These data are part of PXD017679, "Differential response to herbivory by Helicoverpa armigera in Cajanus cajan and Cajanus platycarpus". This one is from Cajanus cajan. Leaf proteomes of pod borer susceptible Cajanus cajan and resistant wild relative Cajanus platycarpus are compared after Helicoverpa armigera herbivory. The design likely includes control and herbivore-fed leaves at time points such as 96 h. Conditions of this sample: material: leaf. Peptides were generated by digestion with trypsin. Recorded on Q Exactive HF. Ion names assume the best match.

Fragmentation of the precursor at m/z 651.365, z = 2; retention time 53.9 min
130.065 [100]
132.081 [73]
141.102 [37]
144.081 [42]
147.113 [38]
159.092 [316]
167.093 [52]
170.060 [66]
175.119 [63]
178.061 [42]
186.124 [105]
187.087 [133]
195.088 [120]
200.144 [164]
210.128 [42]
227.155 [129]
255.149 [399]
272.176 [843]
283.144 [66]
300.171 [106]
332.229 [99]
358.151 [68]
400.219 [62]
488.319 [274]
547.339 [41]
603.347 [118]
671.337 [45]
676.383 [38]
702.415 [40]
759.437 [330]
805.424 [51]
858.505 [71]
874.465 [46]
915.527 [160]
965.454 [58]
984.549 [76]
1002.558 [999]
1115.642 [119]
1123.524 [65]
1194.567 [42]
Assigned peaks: y11 (1002.558), a2 (272.176), y8 (759.437), immonium W (159.092), y5 (488.319), y10 (915.527), y12 (1115.642), y6 (603.347), b2 (300.171), int(GK) (186.124), y3 (332.229), y11-H2O (984.549), y9 (858.505), y7 (702.415), y1 (147.113)
Best candidate: WISGVGVDGVGKK (confidence 99%)
Chemical formula: C59H96N16O17
Calculated mass: 1300.7139 Da
Intensity explained: 64%
Likely also present: GHYLNATAGTC[Carbamidomethyl]EEMIKR, 3+, precursor 650.98. Ions: y1 (175.119), b2 (195.088), b3 (358.151), y4 (547.339), y5 (676.383), y6 (805.424), y7 (965.454), y9 (1123.524), y10 (1194.567)